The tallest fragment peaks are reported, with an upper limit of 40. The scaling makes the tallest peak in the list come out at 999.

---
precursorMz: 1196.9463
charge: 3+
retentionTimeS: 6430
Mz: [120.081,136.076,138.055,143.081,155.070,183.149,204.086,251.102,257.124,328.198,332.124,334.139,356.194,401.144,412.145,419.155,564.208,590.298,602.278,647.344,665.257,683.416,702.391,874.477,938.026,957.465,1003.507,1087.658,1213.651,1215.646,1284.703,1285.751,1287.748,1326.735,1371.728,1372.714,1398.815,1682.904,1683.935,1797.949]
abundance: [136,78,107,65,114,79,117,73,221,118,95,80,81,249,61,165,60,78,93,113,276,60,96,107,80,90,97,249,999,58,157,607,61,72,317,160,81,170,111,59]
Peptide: AANVPVEFEPYFLSEVNPTLSAPLEQVSNSIAR
Reliability: probable
Alternative assignments: nothing close
Molecular formula: C162H250N40O52
Organism: Apis mellifera
Measured neutral mass: 3587.817 Da
Residues whose order the peaks leave open: P5-E9, P10-N17, P18-L20, P23-L24, Q26-V27, S28-R33
Peak annotations: 1213.651 [y11]; 1371.728 [y13]; 257.124 [b3]; 1682.904 [y16]; 1284.703 [y12]; 120.081 [immonium F]; 328.198 [a4]; 647.344 [y6]; 874.477 [y8]; 1003.507 [y9]; 602.278 [internal PVEFE]; 957.465 [b9]; 356.194 [b4]; 136.076 [immonium Y]; 143.081 [b2]

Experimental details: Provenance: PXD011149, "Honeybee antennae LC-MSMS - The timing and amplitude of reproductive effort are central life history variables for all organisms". The material is from Apis mellifera. The protein sample was treated with trypsin for digestion. What were the spectra measured on? Q Exactive.